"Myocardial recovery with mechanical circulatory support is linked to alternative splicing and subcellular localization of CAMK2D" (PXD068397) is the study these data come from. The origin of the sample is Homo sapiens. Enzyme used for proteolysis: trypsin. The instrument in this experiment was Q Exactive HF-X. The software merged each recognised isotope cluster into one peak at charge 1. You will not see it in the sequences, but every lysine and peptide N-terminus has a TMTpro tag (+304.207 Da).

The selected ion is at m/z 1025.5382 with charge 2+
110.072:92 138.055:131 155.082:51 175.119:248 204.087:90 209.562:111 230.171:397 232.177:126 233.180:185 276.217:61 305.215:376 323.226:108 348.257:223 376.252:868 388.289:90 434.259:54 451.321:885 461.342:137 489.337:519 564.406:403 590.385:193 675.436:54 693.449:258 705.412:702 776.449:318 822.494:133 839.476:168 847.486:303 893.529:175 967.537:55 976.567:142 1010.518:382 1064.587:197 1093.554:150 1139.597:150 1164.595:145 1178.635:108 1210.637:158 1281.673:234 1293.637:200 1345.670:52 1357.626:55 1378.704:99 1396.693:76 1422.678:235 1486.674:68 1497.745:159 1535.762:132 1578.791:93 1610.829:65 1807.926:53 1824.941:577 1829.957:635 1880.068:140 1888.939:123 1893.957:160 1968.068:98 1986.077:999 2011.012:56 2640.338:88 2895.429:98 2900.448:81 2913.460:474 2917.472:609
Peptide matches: {"AITDAAM[Dioxidation]M[Oxidation]AEELK": "90%"}
Mods: dioxidation on M7 and oxidation on M8
Molecular formula: C74[13C]14H150N16[15N]4O30S2
Cleavages seen: 12 of 12
Precursor neutral mass: 2049.062 Da
Residues whose order the peaks leave open: none
Peak assignments:
tag ion	305.215
a1	348.257
b1	376.252
y1	451.321
a2	461.342
b2	489.337
y2	564.406
b3	590.385
y3-H2O	675.436
y3	693.449
b4	705.412
b5	776.449
y4	822.494
b6	847.486
y5	893.529
y6-CH4SO	976.567
b7	1010.518
b8-CH4SO	1093.554
y7-CH4SO	1139.597
b9-CH4SO	1164.595
y8-CH4SO	1210.637
y9-CH4SO	1281.673
b10-CH4SO	1293.637
y9	1345.670
b10	1357.626
y10-CH4SO	1396.693
b11-CH4SO	1422.678
b11	1486.674
y11-CH4SO	1497.745
b12-CH4SO	1535.762
y12-CH4SO	1610.829